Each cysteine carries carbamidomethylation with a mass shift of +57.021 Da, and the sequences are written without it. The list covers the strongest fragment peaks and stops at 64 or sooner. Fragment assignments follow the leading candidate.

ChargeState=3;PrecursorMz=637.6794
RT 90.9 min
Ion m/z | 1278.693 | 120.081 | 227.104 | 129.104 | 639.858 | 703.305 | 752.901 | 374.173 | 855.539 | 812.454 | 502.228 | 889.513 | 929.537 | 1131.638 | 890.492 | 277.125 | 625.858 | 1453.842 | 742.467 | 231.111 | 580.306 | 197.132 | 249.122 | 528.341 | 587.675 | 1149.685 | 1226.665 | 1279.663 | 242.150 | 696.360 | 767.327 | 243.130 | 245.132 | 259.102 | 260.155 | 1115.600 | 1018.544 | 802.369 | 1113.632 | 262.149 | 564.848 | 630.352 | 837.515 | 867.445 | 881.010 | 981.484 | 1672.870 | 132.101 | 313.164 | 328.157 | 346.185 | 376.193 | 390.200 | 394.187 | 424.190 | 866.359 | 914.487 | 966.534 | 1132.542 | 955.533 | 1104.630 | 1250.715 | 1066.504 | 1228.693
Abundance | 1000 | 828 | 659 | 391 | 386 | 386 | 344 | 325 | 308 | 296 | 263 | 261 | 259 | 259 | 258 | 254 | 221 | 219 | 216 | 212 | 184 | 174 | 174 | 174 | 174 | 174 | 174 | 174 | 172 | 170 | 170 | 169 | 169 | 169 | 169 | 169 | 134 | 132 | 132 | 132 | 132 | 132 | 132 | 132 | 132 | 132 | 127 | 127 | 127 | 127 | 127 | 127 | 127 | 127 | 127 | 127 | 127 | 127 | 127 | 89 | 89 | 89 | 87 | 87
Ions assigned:
132.101  y1 +L
260.155  y2 +Q
528.341  b5
855.539  b8 +DVI
1131.638  b10 +FE
1278.693  b11 +F
639.858  b11++
752.901  b13++ +PE
242.150  y2-H2O
243.130  y2-NH3
390.200  y3-NH3
837.515  b8-H2O
1113.632  b10-H2O
1250.715  a11
502.228  internal PEFQ
120.081  immonium F
Sequence: KLTGKDVIFEFPEFQL (strong)
PTMs: none | Error: -1.3 ppm | Cleavages seen: 7 of 15 | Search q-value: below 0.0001

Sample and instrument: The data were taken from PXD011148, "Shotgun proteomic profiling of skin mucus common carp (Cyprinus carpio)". Derived from Cyprinus carpio. Sample conditions: material: skin mucus; treatment: non-exposed control; group: non-exposed control. Peptides were generated by digestion with trypsin. MS/MS acquired on TripleTOF 5600.